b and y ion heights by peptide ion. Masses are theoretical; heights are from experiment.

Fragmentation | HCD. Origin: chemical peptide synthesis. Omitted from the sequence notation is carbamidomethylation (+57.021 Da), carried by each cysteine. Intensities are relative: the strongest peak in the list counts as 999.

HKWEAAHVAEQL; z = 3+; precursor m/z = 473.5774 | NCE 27
132.102=463 "y1"
260.160=999 "y2"
266.161=77 "b2"
430.712=388 "b7(2+)"
480.246=349 "b8(2+)"
515.765=328 "b9(2+)"
580.286=483 "b10(2+)"
581.283=98 "b4"
644.315=351 "b11(2+)"
959.485=29 "b8"

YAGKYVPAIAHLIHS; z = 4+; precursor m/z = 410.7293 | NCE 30
106.050=69 "y1"
235.108=283 "b2"
235.142=237 "y4(2+)"
243.109=562 "y2"
292.129=22 "b3"
303.672=190 "y5(2+)"
320.187=422 "y9(3+)"
339.190=179 "y6(2+)"
341.682=12 "b6(2+)"
356.193=171 "y3"
390.208=9 "b7(2+)"
395.732=186 "y7(2+)"
420.224=166 "b4"
431.251=282 "y8(2+)"
450.263=35 "y12(3+)"
469.270=235 "y13(3+)"
469.277=235 "y4"
479.777=999 "y9(2+)"
492.949=103 "y14(3+)"
529.311=63 "y10(2+)"
583.287=276 "b5"
606.336=237 "y5"
610.843=28 "y11(2+)"
677.373=300 "y6"
682.356=69 "b6"
790.457=137 "y7"
850.446=15 "b8"
861.494=119 "y8"
958.547=87 "y9"
1034.567=10 "b10"

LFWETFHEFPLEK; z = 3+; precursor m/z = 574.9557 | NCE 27
147.113=51 "y1"
243.650=1 "y4(2+)"
261.160=159 "b2"
276.155=34 "y2"
389.239=7 "y3"
447.239=6 "b3"
450.235=36 "y7(2+)"
486.292=80 "y4"
523.769=18 "y8(2+)"
574.293=99 "y9(2+)"
576.282=2 "b4"
619.287=1 "b9(2+)"
633.361=43 "y5"
638.814=138 "y10(2+)"
667.814=2 "b10(2+)"
724.356=38 "b11(2+)"
731.854=999 "y11(2+)"
762.403=36 "y6"
788.877=1 "b12(2+)"
805.388=269 "y12(2+)"
899.462=47 "y7"
1046.531=20 "y8"
1147.578=36 "y9"
1237.568=2 "b9"
1276.621=14 "y10"
1334.620=5 "b10"

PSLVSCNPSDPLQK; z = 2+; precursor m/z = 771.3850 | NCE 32
147.113=118 "y1"
185.092=391 "b2"
275.171=169 "y2"
298.176=621 "b3"
388.255=31 "y3"
397.245=202 "b4"
484.277=57 "b5"
485.308=999 "y4"
600.335=51 "y5"
644.307=32 "b6"
679.343=34 "y12(2+)"
687.367=61 "y6"
758.350=82 "b7"
784.420=430 "y7"
855.403=26 "b8"
898.463=143 "y8"
1057.462=130 "b10"
1058.494=186 "y9"
1145.526=383 "y10"
1244.594=124 "y11"
1267.599=32 "b12"
1357.678=70 "y12"
1444.710=39 "y13"

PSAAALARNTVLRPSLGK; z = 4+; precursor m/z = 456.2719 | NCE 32
147.113=135 "y1"
185.092=172 "b2"
204.134=102 "y2"
251.155=15 "y5(2+)"
256.129=50 "b3"
317.218=10 "y3"
327.166=36 "b4"
369.716=10 "b8(2+)"
385.748=7 "y7(2+)"
398.203=24 "b5"
404.250=6 "y4"
426.738=8 "b9(2+)"
435.282=9 "y8(2+)"
437.933=13 "y12(3+)"
441.261=23 "b13(3+)"
475.628=17 "y13(3+)"
477.262=28 "b10(2+)"
485.806=8 "y9(2+)"
499.307=105 "y14(3+)"
501.303=61 "y5"
502.623=39 "b15(3+)"
511.287=19 "b6"
522.986=321 "y15(3+)"
540.318=30 "b16(3+)"
542.827=17 "y10(2+)"
546.665=586 "y16(3+)"
559.325=85 "b17(3+)"
575.676=999 "y17(3+)"
583.338=14 "b12(2+)"
620.878=19 "y11(2+)"
656.396=128 "y12(2+)"
657.404=47 "y6"
661.389=20 "b13(2+)"
712.938=187 "y13(2+)"
748.457=377 "y14(2+)"
770.488=64 "y7"
783.976=494 "y15(2+)"
819.494=45 "y16(2+)"
869.557=17 "y8"
1084.647=7 "y10"

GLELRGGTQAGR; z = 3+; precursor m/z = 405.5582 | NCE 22
152.092=1 "y3(2+)"
171.113=108 "b2"
175.119=3 "y1"
216.122=4 "y4(2+)"
232.140=11 "y2"
266.646=3 "y5(2+)"
285.174=1 "b5(2+)"
300.155=12 "b3"
303.178=39 "y3"
392.719=5 "b8(2+)"
401.718=36 "y8(2+)"
413.239=1 "b4"
431.236=19 "y4"
456.749=3 "b9(2+)"
458.260=228 "y9(2+)"
492.267=1 "b10(2+)"
522.781=999 "y10(2+)"
532.284=3 "y5"
569.341=2 "b5"
579.323=2 "y11(2+)"
589.305=1 "y6"
626.362=1 "b6"
646.327=7 "y7"
683.383=4 "b7"
784.431=5 "b8"
912.490=1 "b9"

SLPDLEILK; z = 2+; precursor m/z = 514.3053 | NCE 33
147.113=96 "y1"
201.123=138 "b2"
260.197=66 "y2"
298.176=5 "b3"
373.281=61 "y3"
414.247=999 "y7(2+)"
470.789=3 "y8(2+)"
502.324=34 "y4"
615.408=127 "y5"
730.435=175 "y6"
827.487=458 "y7"

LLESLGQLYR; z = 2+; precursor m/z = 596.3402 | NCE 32
175.119=107 "y1"
227.175=413 "b2"
338.182=85 "y2"
356.218=52 "b3"
375.219=10 "y6(2+)"
443.250=43 "b4"
451.266=89 "y3"
483.256=9 "y8(2+)"
579.325=74 "y4"
636.346=657 "y5"
749.430=197 "y6"
836.462=611 "y7"
965.505=999 "y8"
1078.589=155 "y9"